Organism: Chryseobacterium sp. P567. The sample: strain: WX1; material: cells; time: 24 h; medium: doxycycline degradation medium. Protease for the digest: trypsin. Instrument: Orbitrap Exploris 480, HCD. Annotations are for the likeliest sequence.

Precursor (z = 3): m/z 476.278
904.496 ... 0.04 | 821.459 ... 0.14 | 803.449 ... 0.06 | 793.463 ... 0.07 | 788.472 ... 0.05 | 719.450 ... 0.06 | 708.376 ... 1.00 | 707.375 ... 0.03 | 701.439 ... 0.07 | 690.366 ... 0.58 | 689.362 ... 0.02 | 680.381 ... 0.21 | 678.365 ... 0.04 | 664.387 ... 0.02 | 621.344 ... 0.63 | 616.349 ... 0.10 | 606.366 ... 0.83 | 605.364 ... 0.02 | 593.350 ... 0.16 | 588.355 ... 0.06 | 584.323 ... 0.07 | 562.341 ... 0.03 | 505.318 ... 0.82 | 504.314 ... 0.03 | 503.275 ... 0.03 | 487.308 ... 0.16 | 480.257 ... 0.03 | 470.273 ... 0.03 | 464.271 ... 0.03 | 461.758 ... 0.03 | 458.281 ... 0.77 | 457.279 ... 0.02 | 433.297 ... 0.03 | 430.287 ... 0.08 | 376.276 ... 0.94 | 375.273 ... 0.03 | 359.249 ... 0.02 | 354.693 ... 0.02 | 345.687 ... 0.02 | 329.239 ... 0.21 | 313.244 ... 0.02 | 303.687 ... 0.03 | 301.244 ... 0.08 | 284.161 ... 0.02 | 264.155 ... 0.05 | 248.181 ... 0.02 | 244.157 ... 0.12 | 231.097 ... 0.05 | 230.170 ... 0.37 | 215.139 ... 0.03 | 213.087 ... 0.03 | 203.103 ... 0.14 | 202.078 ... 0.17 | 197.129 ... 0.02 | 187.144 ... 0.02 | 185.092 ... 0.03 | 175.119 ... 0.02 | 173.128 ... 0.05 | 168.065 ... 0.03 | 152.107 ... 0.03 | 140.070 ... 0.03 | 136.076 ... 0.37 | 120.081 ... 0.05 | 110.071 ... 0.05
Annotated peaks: 136.076 = immonium Y | 187.144 = internal-LT-CO | 197.129 = internal-LT-H2O | 203.103 = internal-TE-CO | 213.087 = internal-TE-H2O | 215.139 = internal-LT | 230.170 = intact tag | 231.097 = internal-TE | 244.157 = y2-H2O++ | 301.244 = a1 | 303.687 = y3++ | 329.239 = b1 | 359.249 = y1-NH3 | 376.276 = y1 | 430.287 = a2 | 458.281 = b2 | 470.273 = p-H2O+++ | 487.308 = y2-H2O | 505.318 = y2 | 588.355 = y3-H2O | 593.350 = a3 | 606.366 = y3 | 621.344 = b3 | 680.381 = a4 | 690.366 = b4-H2O | 701.439 = y4-H2O | 708.376 = b4 | 719.450 = y4 | 788.472 = y5-H2O | 793.463 = a5 | 803.449 = b5-H2O | 821.459 = b5 | 904.496 = b6-H2O
Candidate peptides:
* [TMT6plex]-VEYSLTEK[TMT6plex] - 99%
PTMs: a TMT 6/10/11-plex tag on the N-terminus and a TMT 6/10/11-plex tag on K8
Chemical formula: C59[13C]8H109N11[15N]2O20
Cleavages seen: 7 of 7
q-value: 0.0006
Residues whose order the peaks leave open: none